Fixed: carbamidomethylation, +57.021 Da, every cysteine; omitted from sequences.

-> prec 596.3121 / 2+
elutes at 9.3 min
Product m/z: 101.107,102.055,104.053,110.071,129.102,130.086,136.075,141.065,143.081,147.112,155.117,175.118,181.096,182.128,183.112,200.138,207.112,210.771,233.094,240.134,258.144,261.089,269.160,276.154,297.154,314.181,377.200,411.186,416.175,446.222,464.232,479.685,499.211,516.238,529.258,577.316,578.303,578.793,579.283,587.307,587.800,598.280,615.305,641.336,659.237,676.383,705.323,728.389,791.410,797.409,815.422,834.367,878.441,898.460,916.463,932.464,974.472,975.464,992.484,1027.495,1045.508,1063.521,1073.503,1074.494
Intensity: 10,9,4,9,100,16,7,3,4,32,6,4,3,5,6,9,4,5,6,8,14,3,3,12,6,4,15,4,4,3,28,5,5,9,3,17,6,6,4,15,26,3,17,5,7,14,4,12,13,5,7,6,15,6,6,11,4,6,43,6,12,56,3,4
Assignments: y1 +K = 147.112, y2 +E = 276.154, y3 +T = 377.200, y4 +S = 464.232, y5 +L = 577.316, y6 +V = 676.383, y7 +D = 791.410, y8 +S = 878.441, y9 +N = 992.484, y10 +A = 1063.521, b2 +KA = 200.138, b3 +N = 314.181, b5 +SD = 516.238, b6 +V = 615.305, b7 +L = 728.389, b8 +S = 815.422, b9 +T = 916.463, b10 +E = 1045.508, y1-H2O = 129.102, y1-NH3 = 130.086, y2-H2O = 258.144, y4-H2O = 446.222, y9-H2O = 974.472, y9-NH3 = 975.464, b2-H2O = 182.128, b2-NH3 = 183.112, b3-NH3 = 297.154, b5-NH3 = 499.211, b6-NH3 = 598.280, b8-H2O = 797.409, b9-H2O = 898.460, b10-H2O = 1027.495, a1 = 101.107, parent-H2O++ = 587.307, parent-NH3++ = 587.800, internal-NSDV = 416.175, imm(E) = 102.055
Best candidate: KANSDVLSTEK, probability 99%
Calculated mass: 1190.6143 Da
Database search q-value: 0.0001
Protein match: Rootletin-like isoform X1 (LOC116290534, A0A6P8HCS5)
Residues: 641-651
Measured neutral mass: 1190.610 Da

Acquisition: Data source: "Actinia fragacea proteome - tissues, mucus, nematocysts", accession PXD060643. This one is from Actinia fragacea. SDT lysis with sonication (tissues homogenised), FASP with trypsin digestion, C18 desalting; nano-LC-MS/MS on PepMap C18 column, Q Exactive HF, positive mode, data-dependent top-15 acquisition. Experimental condition: extract: SDT buffer protein extract, trypsin digest. The enzyme used for digestion was trypsin. Instrument: Q Exactive HF; fragmentation: HCD.